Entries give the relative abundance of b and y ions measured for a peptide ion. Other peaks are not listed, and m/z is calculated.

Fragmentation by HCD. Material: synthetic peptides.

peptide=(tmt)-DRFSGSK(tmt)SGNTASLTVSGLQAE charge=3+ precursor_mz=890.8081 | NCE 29
148.060 35 y(1)
219.098 25 y(2)
345.197 20 b(1)
347.156 15 y(3)
703.362 10 y(7)
747.907 5 b(10)^2+
798.431 10 b(11)^2+
833.949 25 b(12)^2+
877.465 40 b(13)^2+
934.007 45 b(14)^2+
984.531 65 b(15)^2+
1012.029 5 y(19)^2+
1034.065 40 b(16)^2+
1077.581 40 b(17)^2+
1106.092 100 b(18)^2+
1162.634 50 b(19)^2+
1163.614 15 y(21)^2+
1226.663 10 b(20)^2+

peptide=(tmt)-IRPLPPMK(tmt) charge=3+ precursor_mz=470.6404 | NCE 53
250.181 30 b(2)^2+
254.162 7 y(2)^2+
298.708 18 b(3)^2+
343.254 82 b(1)
355.250 9 b(4)^2+
376.276 100 y(1)
403.776 23 b(5)^2+
499.355 7 b(2)
507.316 46 y(2)
596.408 11 b(3)
604.369 49 y(3)
701.422 12 y(4)
709.492 9 b(4)

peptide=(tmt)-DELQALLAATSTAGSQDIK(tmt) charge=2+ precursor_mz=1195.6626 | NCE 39
345.197 24 b(1)
376.276 58 y(1)
474.240 51 b(2)
489.360 70 y(2)
587.324 42 b(3)
604.387 27 y(3)
715.382 80 b(4)
732.445 9 y(4)
786.419 100 b(5)
819.477 12 y(5)
876.499 27 y(6)
899.504 81 b(6)
947.536 21 y(7)
1012.588 43 b(7)
1048.584 11 y(8)
1083.625 28 b(8)
1135.616 15 y(9)
1154.662 11 b(9)
1236.663 16 y(10)
1255.710 5 b(10)
1307.700 20 y(11)
1378.738 22 y(12)
1491.822 12 y(13)
1604.906 5 y(14)
1675.943 5 y(15)

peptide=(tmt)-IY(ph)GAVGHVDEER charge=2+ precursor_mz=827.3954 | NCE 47
175.119 100 y(1)
304.162 62 y(2)
343.254 45 b(1)
433.204 63 y(3)
504.249 2 b(7)^2+
548.231 12 y(4)
586.284 17 b(2)
643.305 26 b(3)
647.299 7 y(5)
714.343 36 b(4)
784.358 6 y(6)
813.411 19 b(5)
841.380 7 y(7)
870.432 23 b(6)
940.448 3 y(8)
1068.507 3 y(10)

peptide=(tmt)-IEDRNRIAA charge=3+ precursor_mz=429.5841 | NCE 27
161.092 6 y(2)
343.254 4 b(1)
350.714 40 y(6)^2+
372.216 6 b(4)^2+
408.228 100 y(7)^2+
472.297 41 b(2)
507.288 2 b(6)^2+
544.320 4 y(5)
587.324 16 b(3)

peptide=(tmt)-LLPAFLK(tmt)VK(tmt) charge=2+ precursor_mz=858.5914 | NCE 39
343.254 100 b(1)
376.276 22 y(1)
456.338 71 b(2)
475.344 9 y(2)
546.881 2 y(5)^2+
621.423 6 b(7)^2+
624.428 6 b(4)
630.926 34 y(7)^2+
670.957 3 b(8)^2+
687.468 14 y(8)^2+
771.497 7 b(5)
832.602 11 y(3)
884.581 4 b(6)
945.686 7 y(4)
1092.755 5 y(5)
1163.792 5 y(6)
1260.844 40 y(7)
1340.907 2 b(8)
1373.928 7 y(8)